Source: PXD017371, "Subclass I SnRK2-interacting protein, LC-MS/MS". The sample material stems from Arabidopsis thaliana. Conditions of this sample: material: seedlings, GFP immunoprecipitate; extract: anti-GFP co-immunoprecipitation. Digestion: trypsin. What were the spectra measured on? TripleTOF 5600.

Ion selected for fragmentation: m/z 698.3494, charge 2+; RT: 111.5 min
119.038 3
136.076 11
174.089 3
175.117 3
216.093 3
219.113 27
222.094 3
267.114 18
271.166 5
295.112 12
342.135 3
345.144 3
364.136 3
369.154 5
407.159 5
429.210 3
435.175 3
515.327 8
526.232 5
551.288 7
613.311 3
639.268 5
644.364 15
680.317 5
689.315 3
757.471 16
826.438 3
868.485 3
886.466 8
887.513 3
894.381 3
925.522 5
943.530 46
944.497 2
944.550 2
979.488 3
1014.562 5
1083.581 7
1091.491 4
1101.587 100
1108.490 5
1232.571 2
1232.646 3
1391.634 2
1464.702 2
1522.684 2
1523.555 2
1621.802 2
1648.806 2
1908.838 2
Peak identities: imm. Y 136.076 | y1 175.117 | a2 267.114 | b2 295.112 | b3-H2O 364.136 | b4-H2O 435.175 | y4 515.327 | y10^2 551.288 | y5 644.364 | y6 757.471 | y7-H2O 868.485 | y8-H2O 925.522 | y8 943.530 | y9 1014.562 | y10-H2O 1083.581 | b10-NH3 1091.491 | y10 1101.587 | b10 1108.490 | y11 1232.646
ID: YMSAGEIENILR
Est. probability: 0.99
PTMs: none
Elemental formula: C60H98N16O20S
Theoretical neutral mass: 1394.6864 Da
Precursor error: -1.5 ppm
Backbone bonds with an ion: 9 of 11